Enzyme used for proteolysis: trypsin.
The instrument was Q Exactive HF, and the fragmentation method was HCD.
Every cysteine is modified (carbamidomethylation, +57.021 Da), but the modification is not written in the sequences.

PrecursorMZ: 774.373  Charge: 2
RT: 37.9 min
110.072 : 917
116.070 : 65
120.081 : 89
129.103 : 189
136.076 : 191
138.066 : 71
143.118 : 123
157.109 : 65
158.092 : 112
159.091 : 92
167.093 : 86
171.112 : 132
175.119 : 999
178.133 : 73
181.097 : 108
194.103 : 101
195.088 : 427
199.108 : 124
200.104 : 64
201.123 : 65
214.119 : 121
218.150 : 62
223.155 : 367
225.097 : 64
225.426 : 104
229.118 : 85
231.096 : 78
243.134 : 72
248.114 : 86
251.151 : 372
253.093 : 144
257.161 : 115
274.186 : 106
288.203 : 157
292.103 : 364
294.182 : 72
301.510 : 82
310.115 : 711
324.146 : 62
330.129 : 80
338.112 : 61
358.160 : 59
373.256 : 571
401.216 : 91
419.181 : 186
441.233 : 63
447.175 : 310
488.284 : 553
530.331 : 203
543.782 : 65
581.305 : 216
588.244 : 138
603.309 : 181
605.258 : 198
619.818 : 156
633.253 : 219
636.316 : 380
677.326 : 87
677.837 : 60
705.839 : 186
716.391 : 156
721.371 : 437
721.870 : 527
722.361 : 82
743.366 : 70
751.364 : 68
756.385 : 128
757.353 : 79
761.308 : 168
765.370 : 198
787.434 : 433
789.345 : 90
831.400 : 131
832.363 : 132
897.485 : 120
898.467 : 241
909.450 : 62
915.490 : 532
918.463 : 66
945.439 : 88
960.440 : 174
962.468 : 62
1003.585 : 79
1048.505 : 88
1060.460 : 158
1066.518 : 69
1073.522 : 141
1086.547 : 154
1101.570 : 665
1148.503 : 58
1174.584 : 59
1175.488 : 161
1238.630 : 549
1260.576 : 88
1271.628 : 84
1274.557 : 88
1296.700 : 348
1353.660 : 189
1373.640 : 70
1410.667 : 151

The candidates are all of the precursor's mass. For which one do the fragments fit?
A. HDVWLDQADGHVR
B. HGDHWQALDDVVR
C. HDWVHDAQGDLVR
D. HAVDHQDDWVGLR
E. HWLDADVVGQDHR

Selected: B, HGDHWQALDDVVR. Matched b and y ions per candidate: 7 for A, 26 for B, 7 for C, 5 for D and 5 for E.

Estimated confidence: firm, 99%
Fragment matches:
y1: 175.119
immonium H: 110.072
b3: 310.115
y9: 1101.570
y3: 373.256
y4: 488.284
y10: 1238.630
y8: 915.490
y7: 787.434
b2: 195.088
b3-H2O: 292.103
b4: 447.175
y8-NH3: 898.467
b5: 633.253
a5: 605.258
p-H2O++: 765.370
y11: 1353.660
a4: 419.181
y12++: 705.839
y5: 603.309
b6: 761.308
b10: 1175.488
b9: 1060.460
y6: 716.391
y10++: 619.818
y12: 1410.667
int. DH: 253.093
b10++: 588.244
y8-H2O: 897.485
y2-NH3: 257.161
y1-NH3: 158.092
y2: 274.186
immonium W: 159.091
b11: 1274.557
b8: 945.439
y11++: 677.326
a2: 167.093
int. LD: 229.118
int. DDV: 330.129
b12: 1373.640
y1-H2O: 157.109
int. LD-CO: 201.123
int. QA: 200.104
int. DH-CO: 225.097
int. HW: 324.146